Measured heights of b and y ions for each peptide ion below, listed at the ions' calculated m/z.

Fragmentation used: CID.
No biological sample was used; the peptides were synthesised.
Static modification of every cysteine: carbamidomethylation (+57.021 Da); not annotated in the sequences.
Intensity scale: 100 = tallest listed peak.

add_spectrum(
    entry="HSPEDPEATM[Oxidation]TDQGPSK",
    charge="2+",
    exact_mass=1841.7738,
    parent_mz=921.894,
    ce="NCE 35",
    data=[(322.151,1,"b3"),(331.198,1,"y3"),(388.219,3,"y4"),(432.180,1,"b8^2+"),(451.194,2,"b4"),(482.704,1,"b9^2+"),(516.278,15,"y5"),(526.240,1,"y10^2+"),(556.222,1,"b10^2+"),(566.221,49,"b5"),(606.745,1,"b11^2+"),(631.305,1,"y6"),(639.288,3,"y12^2+"),(663.273,1,"b6"),(696.801,1,"y13^2+"),(728.288,1,"b13^2+"),(732.352,2,"y7"),(792.316,3,"b7"),(809.849,21,"y15^2+"),(853.365,17,"y16^2+"),(863.353,5,"b8"),(879.388,3,"y8"),(964.401,2,"b9"),(980.435,6,"y9"),(1051.472,6,"y10"),(1111.436,1,"b10"),(1180.515,1,"y11"),(1212.484,1,"b11"),(1277.568,100,"y12"),(1327.511,18,"b12"),(1392.595,7,"y13"),(1455.569,3,"b13"),(1512.591,2,"b14"),(1521.637,1,"y14"),(1618.690,27,"y15"),(1696.676,1,"b16"),(1705.722,2,"y16")]
)

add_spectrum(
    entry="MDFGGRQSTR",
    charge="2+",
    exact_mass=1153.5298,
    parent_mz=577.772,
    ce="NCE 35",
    data=[(175.119,1,"y1"),(247.075,1,"b2"),(276.167,1,"y2"),(324.183,1,"y5^2+"),(332.647,1,"b6^2+"),(352.694,1,"y6^2+"),(363.199,1,"y3"),(381.204,1,"y7^2+"),(394.143,1,"b3"),(396.677,1,"b7^2+"),(440.193,1,"b8^2+"),(451.165,1,"b4"),(454.738,100,"y8^2+"),(490.716,1,"b9^2+"),(491.257,2,"y4"),(508.186,1,"b5"),(512.252,1,"y9^2+"),(647.358,1,"y5"),(664.287,1,"b6"),(704.380,1,"y6"),(761.401,1,"y7"),(792.346,1,"b7"),(879.378,1,"b8"),(908.470,1,"y8"),(980.425,2,"b9"),(1023.497,1,"y9")]
)

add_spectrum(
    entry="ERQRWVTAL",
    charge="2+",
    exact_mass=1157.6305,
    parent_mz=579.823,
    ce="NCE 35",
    data=[(203.139,3,"y2"),(286.151,7,"b2"),(304.187,2,"y3"),(373.221,1,"y6^2+"),(378.699,3,"b5^2+"),(403.255,1,"y4"),(414.210,3,"b3"),(428.233,3,"b6^2+"),(437.251,1,"y7^2+"),(478.757,7,"b7^2+"),(514.275,20,"b8^2+"),(515.301,100,"y8^2+"),(570.311,3,"b4"),(589.334,1,"y5"),(745.436,3,"y6"),(756.390,1,"b5"),(855.458,1,"b6"),(873.494,10,"y7"),(956.506,1,"b7"),(1027.543,1,"b8"),(1029.595,1,"y8")]
)

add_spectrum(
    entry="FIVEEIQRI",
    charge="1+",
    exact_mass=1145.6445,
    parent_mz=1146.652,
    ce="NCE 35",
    data=[(360.228,2,"b3"),(416.262,22,"y3"),(489.271,8,"b4"),(529.346,46,"y4"),(618.313,36,"b5"),(658.388,100,"y5"),(731.397,26,"b6"),(787.431,6,"y6"),(859.456,8,"b7"),(886.499,10,"y7"),(999.583,9,"y8"),(1015.557,89,"b8")]
)

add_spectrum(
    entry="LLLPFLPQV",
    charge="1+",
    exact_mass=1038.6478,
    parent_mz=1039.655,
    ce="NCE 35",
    data=[(340.259,2,"b3"),(343.198,13,"y3"),(456.282,3,"y4"),(584.381,35,"b5"),(603.350,1,"y5"),(697.465,100,"b6"),(700.403,49,"y6"),(794.517,2,"b7"),(813.487,19,"y7"),(922.576,12,"b8"),(926.571,1,"y8")]
)

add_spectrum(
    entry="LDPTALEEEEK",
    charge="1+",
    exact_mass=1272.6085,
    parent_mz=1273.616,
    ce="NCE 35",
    data=[(405.198,1,"y3"),(427.219,1,"b4"),(498.256,1,"b5"),(534.241,3,"y4"),(611.340,2,"b6"),(663.283,3,"y5"),(740.383,3,"b7"),(776.367,4,"y6"),(847.404,3,"y7"),(869.425,4,"b8"),(948.452,1,"y8"),(998.468,7,"b9"),(1045.505,100,"y9"),(1127.510,7,"b10"),(1160.532,1,"y10")]
)

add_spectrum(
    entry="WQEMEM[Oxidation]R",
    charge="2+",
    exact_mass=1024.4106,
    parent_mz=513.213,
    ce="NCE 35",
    data=[(175.119,3,"y1"),(291.622,1,"y4^2+"),(315.145,32,"b2"),(322.154,7,"y2"),(356.144,1,"y5^2+"),(420.173,4,"y6^2+"),(444.188,8,"b3"),(451.197,6,"y3"),(575.228,1,"b4"),(582.237,16,"y4"),(704.271,4,"b5"),(711.280,100,"y5"),(839.339,9,"y6"),(851.306,2,"b6")]
)